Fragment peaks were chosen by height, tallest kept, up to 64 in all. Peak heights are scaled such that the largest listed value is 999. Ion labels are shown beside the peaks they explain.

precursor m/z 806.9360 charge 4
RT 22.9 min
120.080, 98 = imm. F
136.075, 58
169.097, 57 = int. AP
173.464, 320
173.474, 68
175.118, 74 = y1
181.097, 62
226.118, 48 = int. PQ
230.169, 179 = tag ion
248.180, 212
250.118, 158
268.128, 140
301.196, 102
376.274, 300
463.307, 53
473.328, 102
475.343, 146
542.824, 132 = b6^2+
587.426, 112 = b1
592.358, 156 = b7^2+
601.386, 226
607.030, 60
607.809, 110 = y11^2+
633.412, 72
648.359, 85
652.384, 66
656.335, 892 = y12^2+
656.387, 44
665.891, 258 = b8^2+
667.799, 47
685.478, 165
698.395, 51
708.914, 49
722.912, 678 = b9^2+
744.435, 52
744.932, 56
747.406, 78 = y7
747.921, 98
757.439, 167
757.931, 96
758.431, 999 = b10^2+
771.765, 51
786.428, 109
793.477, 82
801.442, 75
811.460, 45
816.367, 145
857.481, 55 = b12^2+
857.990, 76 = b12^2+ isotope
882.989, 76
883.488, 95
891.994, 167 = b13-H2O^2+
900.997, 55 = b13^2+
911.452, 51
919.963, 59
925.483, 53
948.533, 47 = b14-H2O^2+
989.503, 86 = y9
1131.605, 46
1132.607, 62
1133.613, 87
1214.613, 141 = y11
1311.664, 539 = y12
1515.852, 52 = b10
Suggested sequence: [TMT6plex]-K[TMT6plex]PPSTDVFNAPTSIPPQNQTSSSPLR 99%
Monoisotopic mass: 3223.7243 Da | Error: -2.9 ppm | Bond coverage: 13 of 25 | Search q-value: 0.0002 | Protein: Uncharacterized protein (CTHT_0035800, G0S715) | Measured neutral mass: 3223.715 Da | Order taken from the database: P2-D6, P11-T12, P16-Q17, N18-Q19, T20-L25

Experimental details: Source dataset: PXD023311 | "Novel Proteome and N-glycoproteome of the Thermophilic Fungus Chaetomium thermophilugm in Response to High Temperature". In terms of species, the sample is from Thermochaetoides thermophila. Recorded for this sample: strain: CGMCC 3.17990; material: mycelium; medium: CCM medium; time: 3 days growth; temperature: 30, 50 and 55 °C mixed in one TMT set; fraction: 3. The digesting enzyme was trypsin. For these measurements the instrument was Q Exactive Plus and fragmentation was done by HCD.